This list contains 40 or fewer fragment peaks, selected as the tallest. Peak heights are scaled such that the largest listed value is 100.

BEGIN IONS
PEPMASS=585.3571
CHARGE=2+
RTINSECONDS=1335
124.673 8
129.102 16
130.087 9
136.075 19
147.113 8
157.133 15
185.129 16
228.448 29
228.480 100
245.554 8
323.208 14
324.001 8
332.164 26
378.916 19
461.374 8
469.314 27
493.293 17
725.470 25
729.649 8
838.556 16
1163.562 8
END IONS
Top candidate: AIM[Oxidation]LGAKPPKK, 0.99
Elemental formula: C53H96N14O13S; Mass error: -0.5 ppm; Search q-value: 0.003; Source protein: 40S small subunit processome assembly factor 1 (FSAF1, Q8NDD1); Position in protein: 196-206; Species: Homo sapiens; Precursor neutral mass: 1168.700 Da; Residues whose order the peaks leave open: A1-I2, G5-K7, P8-K10
Ion assignments: 129.102: y1-H2O; 130.087: y1-NH3; 147.113: y1; 157.133: a2; 185.129: b2; 323.208: int KPP; 332.164: b3; 469.314: y4; 493.293: y9++; 725.470: y7; 838.556: y8

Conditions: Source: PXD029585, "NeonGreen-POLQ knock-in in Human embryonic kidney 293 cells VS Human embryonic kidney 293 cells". Sample source (organism): Homo sapiens. Conditions of this sample: strain: HEK-293T; material: nuclear extract; extract: mNeonGreen-Trap immunoprecipitation. Protein cleavage by trypsin. Instrument used: Orbitrap Exploris 480. Fragmentation used: HCD.